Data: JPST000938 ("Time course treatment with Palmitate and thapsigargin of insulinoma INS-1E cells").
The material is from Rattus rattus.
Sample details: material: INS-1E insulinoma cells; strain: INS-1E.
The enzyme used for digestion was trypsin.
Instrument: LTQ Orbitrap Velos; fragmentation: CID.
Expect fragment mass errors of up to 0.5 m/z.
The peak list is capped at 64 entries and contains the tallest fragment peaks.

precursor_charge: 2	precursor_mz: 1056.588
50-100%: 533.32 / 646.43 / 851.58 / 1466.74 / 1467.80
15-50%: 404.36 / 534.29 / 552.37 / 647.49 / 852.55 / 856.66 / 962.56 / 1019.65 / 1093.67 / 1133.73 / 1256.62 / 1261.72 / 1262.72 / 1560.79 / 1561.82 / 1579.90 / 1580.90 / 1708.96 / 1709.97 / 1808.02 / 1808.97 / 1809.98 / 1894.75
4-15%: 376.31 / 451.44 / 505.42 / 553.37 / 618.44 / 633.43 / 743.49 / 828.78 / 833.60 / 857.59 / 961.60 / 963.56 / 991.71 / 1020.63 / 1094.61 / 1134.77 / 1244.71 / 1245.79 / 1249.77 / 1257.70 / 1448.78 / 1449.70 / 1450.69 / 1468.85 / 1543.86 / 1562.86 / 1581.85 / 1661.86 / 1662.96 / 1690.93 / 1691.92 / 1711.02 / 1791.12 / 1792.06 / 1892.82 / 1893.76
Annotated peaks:
* 646.43 = b3
* 1466.74 = y10
* 533.32 = b2
* 851.58 = y5
* 552.37 = y2
* 404.36 = b1
* 1261.72 = b8
* 1560.79 = b11
* 1580.90 = y11 13C
* 856.66 = b5
* 647.49 = b3 13C
* 852.55 = y5 13C
* 1579.90 = y11
* 1133.73 = b7
* 1093.67 = y7
* 1708.96 = y12
* 1256.62 = y8
* 1019.65 = b6
* 962.56 = y6-NH3
* 534.29 = b2 13C
* 618.44 = a3
* 1257.70 = y8 13C
* 1134.77 = b7 13C
* 1691.92 = y12-NH3
* 1094.61 = y7 13C
* 857.59 = b5 13C
* 553.37 = y2 13C
* 1661.86 = b12
* 1020.63 = b6 13C
* 1449.70 = y10-NH3
* 451.44 = y1
* 1662.96 = b12 13C
* 743.49 = b4
* 1448.78 = y10-H2O
* 963.56 = y6-NH3 13C
* 376.31 = a1
* 1450.69 = y10-NH3 13C
* 1543.86 = b11-NH3
* 505.42 = a2
* 1690.93 = y12-H2O
* 961.60 = y6-H2O
* 991.71 = a6
* 833.60 = y5-H2O
* 1244.71 = b8-NH3
Best hit: (itraq8)-VELPLYNQPSDTK(itraq8)
Match confidence: 99%
Competing matches: nothing close
Elemental formula: C81[13C]14H154N22[15N]2O29 | Calculated mass: 2111.1724 Da | Intensity explained: 69% | Cleavages seen: 10 of 12 | Protein match: Nuclear receptor co-repressor 1 (Ncor1, A0ABK0M011) | Protein positions: 274-286 | Neutral mass: 2111.161 Da | Order not shown by the fragments: P9-D11